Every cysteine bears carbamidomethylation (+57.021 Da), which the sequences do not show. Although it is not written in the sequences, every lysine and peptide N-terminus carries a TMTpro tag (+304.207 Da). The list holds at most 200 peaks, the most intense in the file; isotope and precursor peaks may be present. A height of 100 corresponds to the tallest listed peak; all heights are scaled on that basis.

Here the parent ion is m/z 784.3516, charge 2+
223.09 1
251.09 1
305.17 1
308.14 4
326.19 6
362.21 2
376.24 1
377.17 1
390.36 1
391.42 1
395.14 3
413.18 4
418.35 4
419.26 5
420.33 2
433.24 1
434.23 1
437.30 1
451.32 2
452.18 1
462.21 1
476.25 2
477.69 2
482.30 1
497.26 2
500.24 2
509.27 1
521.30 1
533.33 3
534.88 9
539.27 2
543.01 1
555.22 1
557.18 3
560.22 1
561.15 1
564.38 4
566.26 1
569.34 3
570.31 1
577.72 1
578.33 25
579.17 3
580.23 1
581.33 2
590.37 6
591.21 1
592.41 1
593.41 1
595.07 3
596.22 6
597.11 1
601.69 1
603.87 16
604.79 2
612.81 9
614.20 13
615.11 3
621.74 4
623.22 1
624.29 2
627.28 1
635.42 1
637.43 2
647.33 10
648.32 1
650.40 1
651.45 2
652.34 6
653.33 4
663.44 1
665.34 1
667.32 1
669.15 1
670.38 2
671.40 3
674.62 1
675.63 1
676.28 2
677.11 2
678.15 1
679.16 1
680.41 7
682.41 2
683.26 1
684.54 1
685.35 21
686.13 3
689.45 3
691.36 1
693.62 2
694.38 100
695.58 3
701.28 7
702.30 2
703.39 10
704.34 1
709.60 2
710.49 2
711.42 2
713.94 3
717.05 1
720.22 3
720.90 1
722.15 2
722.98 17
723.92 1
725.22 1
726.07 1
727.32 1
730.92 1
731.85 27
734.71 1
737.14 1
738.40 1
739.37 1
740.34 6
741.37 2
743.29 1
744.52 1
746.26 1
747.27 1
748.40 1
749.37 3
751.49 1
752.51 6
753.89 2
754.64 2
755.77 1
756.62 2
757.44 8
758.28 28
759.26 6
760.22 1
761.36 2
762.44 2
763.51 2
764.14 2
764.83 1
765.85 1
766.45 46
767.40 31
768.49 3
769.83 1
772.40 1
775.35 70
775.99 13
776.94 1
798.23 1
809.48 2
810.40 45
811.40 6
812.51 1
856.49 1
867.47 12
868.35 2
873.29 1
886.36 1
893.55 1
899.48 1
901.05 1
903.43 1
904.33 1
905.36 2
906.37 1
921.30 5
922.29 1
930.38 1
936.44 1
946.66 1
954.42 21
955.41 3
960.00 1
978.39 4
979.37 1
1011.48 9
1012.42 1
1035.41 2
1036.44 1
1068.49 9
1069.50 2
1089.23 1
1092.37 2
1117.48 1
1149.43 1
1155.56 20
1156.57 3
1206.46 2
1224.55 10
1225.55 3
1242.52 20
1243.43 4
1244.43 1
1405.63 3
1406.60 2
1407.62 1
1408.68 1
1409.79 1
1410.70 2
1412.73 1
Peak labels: 308.14 [y3-H2O]; 326.19 [y3]; 362.21 [b1]; 395.14 [y4-H2O]; 413.18 [y4]; 419.26 [b2]; 420.33 [b2 iso1]; 476.25 [b3]; 533.33 [b4]; 539.27 [y6-H2O]; 557.18 [y6]; 590.37 [b5]; 591.21 [b5 iso1]; 596.22 [y7-H2O]; 597.11 [y7-H2O iso1]; 614.20 [y7]; 615.11 [y7 iso1]; 647.33 [b6]; 648.32 [b6 iso1]; 701.28 [y8]; 702.30 [y8 iso1]; 740.34 [y9-H2O]; 741.37 [y9-H2O iso1]; 758.28 [y9]; 759.26 [y9 iso1]; 775.35 [parent-H2O²⁺]; 810.40 [b7]; 811.40 [b7 iso1]; 867.47 [b8]; 868.35 [b8 iso1]; 921.30 [y10]; 922.29 [y10 iso1]; 954.42 [b9]; 955.41 [b9 iso1]; 978.39 [y11]; 979.37 [y11 iso1]; 1011.48 [b10]; 1012.42 [b10 iso1]; 1035.41 [y12]; 1036.44 [y12 iso1]; 1068.49 [b11]; 1069.50 [b11 iso1]; 1155.56 [b12]; 1156.57 [b12 iso1]; 1224.55 [b13-H2O]; 1225.55 [b13-H2O iso1]; 1242.52 [b13]; 1243.43 [b13 iso1]; 1405.63 [b14]; 1406.60 [b14 iso1]
Best hit: GGGGGGYGSGGSSYGS
Probability correct: 0.99
Close rivals: none found
Modifications: only the fixed ones; Chemical formula: C58[13C]7H95N17[15N]2O26; Precursor mass error: +1.0 ppm; Matched intensity: 42%; From protein: Keratin, type II cytoskeletal 1 (KRT1, P04264); Location: 519-534; Organism: Homo sapiens; Observed mass: 1566.689 Da

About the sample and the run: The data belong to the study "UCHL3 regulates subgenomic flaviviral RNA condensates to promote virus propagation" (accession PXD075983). Organism(s): Homo sapiens. Conditions of this sample: strain: HEK293; material: streptavidin pulldown of cell lysate; extract: biotinylated proteins (BASU proximity labelling, streptavidin enrichment); mixed conditions: ZIKV sfRNA-BoxB or control RNA motif, Zika virus or mock infection. The digest was prepared with trypsin. Instrument and fragmentation method: Q Exactive HF, CID. Fragments were measured at unit resolution, so match them within 0.5 m/z.